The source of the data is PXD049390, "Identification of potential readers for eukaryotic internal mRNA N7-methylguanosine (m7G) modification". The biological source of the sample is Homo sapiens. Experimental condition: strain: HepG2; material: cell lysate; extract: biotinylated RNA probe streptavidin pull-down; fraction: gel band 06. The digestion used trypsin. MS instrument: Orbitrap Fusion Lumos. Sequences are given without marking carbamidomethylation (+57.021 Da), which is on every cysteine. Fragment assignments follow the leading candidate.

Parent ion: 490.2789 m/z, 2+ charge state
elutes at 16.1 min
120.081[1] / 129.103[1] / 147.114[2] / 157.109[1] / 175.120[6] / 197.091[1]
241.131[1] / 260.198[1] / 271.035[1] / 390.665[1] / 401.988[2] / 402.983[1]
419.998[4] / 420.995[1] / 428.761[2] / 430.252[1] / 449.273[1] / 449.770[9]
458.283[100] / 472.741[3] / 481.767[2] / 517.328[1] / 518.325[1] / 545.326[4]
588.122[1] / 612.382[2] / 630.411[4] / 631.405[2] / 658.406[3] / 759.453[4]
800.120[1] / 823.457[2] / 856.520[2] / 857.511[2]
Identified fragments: 175.12 y1 +R | 823.46 y7 | 545.33 b5 | 658.41 b6 +I | 157.11 y1-H2O | 612.38 y6-CH4SO | 759.45 y7-CH4SO | 517.33 a5 | 630.41 a6 | 458.28 prec-CH4SO++ | 481.77 prec-NH3++ | 120.08 immonium F
Top candidate: RFAAVIM[+15.9949]R (confidence 90%)
Elemental formula: C43H74N14O10S | Monoisotopic mass: 978.5433 Da | Precursor error: -0.1 ppm | Matched intensity: 75% | Bonds covered: 4 of 7 | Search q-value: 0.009 | Stretches of unproven order: F2-V5